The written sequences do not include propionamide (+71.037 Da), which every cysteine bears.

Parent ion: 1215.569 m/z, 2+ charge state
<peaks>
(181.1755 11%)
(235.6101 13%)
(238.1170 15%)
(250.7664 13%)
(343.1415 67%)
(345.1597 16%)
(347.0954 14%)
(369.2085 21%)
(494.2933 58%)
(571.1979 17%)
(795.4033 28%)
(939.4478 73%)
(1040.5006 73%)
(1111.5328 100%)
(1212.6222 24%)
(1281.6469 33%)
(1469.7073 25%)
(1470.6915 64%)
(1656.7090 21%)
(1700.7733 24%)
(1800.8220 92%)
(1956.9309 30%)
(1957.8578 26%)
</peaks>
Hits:
* VSCLGVTDDGMAVATGSWDSFLK [high, 90%]
Modified residues: only the fixed ones
Elemental formula: C105H164N26O36S2
Calculated monoisotopic mass: 2429.1243 Da
Cleavages seen: 9 of 22
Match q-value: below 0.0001
Observed mass: 2429.123 Da
Peak assignments: 1111.5328: y10, 1800.8220: y17, 939.4478: y8, 1040.5006: y9, 343.1415: b3-H2O, 494.2933: y4, 1281.6469: y12, 1956.9309: y19, 795.4033: y6, 1469.7073: y14, 345.1597: int. CLG

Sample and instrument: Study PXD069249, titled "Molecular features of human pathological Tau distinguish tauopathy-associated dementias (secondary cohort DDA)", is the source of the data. Species of origin: Homo sapiens. Sample details: material: brain tissue, Brodmann area 39; extract: sarkosyl-insoluble fraction; clinical group: Pick's disease. The digesting enzyme was trypsin. Instrument: Q Exactive HF; fragmentation: HCD.